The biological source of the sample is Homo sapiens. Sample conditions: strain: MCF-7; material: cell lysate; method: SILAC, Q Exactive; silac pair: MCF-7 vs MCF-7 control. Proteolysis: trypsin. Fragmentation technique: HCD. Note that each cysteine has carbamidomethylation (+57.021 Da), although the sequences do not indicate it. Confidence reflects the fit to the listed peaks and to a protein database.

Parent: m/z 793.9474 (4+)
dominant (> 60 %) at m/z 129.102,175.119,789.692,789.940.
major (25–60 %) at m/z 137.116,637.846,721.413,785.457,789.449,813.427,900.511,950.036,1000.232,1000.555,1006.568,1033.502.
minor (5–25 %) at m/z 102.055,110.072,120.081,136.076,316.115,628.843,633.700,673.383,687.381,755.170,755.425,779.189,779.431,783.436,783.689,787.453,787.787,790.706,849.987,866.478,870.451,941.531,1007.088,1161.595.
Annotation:
- y_1 +R, 175.12
- y_13(2+), 721.41
- y_14(2+) +K, 785.46
- y_15(2+) +E, 849.99
- y_16(2+) +T, 900.51
- y_17(2+) +V, 950.04
- y_17(3+), 633.70
- y_18(2+) +I, 1006.57
- y_21(3+) +GYK, 787.45
- b_7, 813.43
- b_8 +G, 870.45
- b_9 +Y, 1033.50
- b_10 +K, 1161.60
- b_11(2+) +I, 637.85
- b_12(2+) +V, 687.38
- b_15(2+) +TEK, 866.48
- b_27(3+), 1000.23
- y_8-NH3, 941.53
- b_11-H2O(2+), 628.84
- prec-H2O(4+), 789.45
- prec-NH3(4+), 789.69
- imm. E, 102.06
- imm. Y, 136.08
- y_21(3+) iso1, 787.79
- prec-NH3(4+) iso1, 789.94
Suggested sequence: RIVQNSN[Deamidated]GYKIVTEKSTVPVRAAESIRR (prob. 0.75) or RIVQN[Deamidated]SNGYKIVTEKSTVPVRAAESIRR (prob. 0.05) or RIVQ[Deamidated]NSNGYKIVTEKSTVPVRAAESIRR (prob. 0.05)
Localization is not certain.
From protein: UDP-glucose 6-dehydrogenase (UGDH, O60701) | Protein positions: 115-142 | Protein's organism: Homo sapiens | Measured neutral mass: 3171.760 Da